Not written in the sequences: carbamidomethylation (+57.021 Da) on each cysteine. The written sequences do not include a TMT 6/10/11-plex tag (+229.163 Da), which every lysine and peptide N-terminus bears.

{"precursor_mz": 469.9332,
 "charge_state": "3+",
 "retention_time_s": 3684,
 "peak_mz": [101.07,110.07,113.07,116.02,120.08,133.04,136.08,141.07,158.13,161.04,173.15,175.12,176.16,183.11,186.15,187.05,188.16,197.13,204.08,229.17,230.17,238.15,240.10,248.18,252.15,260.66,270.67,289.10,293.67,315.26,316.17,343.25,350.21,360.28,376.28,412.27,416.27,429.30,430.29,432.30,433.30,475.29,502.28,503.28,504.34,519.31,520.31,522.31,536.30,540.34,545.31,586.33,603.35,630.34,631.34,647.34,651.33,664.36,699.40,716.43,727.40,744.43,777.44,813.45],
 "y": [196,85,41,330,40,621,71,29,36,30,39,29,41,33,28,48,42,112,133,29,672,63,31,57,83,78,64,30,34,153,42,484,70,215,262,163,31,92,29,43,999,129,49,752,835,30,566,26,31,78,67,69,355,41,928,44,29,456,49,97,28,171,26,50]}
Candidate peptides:
  LCQLCAGK: 99%
Mods: only the fixed ones | Elemental formula: C54[13C]8H108N14[15N]2O16S2 | Calculated mass: 1406.7780 Da | Precursor mass error: -0.1 ppm | Cleavages seen: 7 of 7 | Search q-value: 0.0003 | Order not shown by the fragments: none
Fragment assignments:
m/z 376.28: y1
m/z 433.30: y2
m/z 504.34: y3
m/z 664.36: y4
m/z 777.44: y5
m/z 343.25: b1
m/z 503.28: b2
m/z 631.34: b3
m/z 744.43: b4
m/z 416.27: y2-NH3
m/z 647.34: y4-NH3
m/z 727.40: b4-NH3
m/z 315.26: a1
m/z 475.29: a2
m/z 603.35: a3
m/z 716.43: a4
m/z 289.10: CQ internal
m/z 101.07: imm(Q)
m/z 133.04: imm(C(cam))
m/z 230.17: whole tag

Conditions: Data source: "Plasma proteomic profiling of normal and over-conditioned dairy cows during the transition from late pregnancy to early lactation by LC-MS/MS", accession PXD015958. Species of origin: Bos taurus. Recorded for this sample: strain: Holstein; material: blood plasma. For digestion, trypsin was used. The data come from Q Exactive Plus.